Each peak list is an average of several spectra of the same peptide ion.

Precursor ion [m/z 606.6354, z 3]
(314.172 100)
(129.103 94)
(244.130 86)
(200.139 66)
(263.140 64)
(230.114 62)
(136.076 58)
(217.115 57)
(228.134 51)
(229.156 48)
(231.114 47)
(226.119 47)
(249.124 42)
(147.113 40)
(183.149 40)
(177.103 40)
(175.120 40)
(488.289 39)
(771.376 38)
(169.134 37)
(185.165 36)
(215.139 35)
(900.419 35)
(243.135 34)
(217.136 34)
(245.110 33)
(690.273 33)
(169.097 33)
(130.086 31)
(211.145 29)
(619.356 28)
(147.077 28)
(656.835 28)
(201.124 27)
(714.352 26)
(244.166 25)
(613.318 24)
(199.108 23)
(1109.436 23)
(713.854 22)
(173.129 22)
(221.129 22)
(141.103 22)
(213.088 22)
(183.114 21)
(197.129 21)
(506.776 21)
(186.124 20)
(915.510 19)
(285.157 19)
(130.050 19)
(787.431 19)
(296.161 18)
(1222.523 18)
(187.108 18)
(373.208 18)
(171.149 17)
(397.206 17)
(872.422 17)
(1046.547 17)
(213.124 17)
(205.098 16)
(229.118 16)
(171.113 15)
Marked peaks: 147.113 = y1 +K, 397.206 = y3 +SY, 199.108 = y3^2, 1109.436 = y9, 1222.523 = y10 +I, 228.134 = b2 +NL, 285.157 = b3 +G, 129.103 = y1-H2O, 130.086 = y1-NH3, 147.077 = y2-NH3^2, 200.139 = a2, 136.076 = imm(Y)
Top candidate: NLGVIVIDEEHDSSYK (confidence 90%)
Mods: none | Formula: C79H124N20O29 | Calculated mass: 1816.8843 Da | Taxon: Escherichia coli | Residues whose order the peaks leave open: N1-L2, V4-V6, D8-S13, S14-Y15

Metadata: The sample analysed here came from Escherichia coli. These are HCD spectra.